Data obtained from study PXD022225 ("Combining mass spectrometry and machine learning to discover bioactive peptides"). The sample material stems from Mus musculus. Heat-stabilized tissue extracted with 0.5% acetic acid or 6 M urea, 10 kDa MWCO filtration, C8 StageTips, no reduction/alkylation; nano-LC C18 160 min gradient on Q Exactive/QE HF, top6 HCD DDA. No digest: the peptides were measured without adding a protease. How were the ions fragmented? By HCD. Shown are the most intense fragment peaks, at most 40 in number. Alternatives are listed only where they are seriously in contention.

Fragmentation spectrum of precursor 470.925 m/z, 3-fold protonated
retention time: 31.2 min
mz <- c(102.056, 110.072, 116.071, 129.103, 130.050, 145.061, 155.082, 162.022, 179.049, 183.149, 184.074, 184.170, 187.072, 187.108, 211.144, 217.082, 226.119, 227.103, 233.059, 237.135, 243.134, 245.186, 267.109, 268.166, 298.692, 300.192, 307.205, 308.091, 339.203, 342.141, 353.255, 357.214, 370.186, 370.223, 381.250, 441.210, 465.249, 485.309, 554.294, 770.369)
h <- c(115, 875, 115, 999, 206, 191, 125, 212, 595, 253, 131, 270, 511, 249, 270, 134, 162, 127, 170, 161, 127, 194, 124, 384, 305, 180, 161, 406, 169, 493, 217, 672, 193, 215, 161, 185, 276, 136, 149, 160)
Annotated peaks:
342.141  y3
441.210  y4
554.294  y5
770.369  y7
357.214  b3
485.309  b4
187.072  y2-H2O
226.119  b2-H2O
227.103  b2-NH3
339.203  b3-H2O
465.249  prec-NH3+++
102.056  immonium E
110.072  immonium H
Best hit: KDIKGVSEIVHEG 0.99
Theoretical neutral mass: 1409.7514 Da | Intensity explained: 37% | Bonds covered: 6 of 12 | Source protein: Fatty acid-binding protein, liver (Fabp1, P12710) | Observed mass: 1409.753 Da | Order taken from the database: K1-I3, G5-V6, S7-E8, H11-G13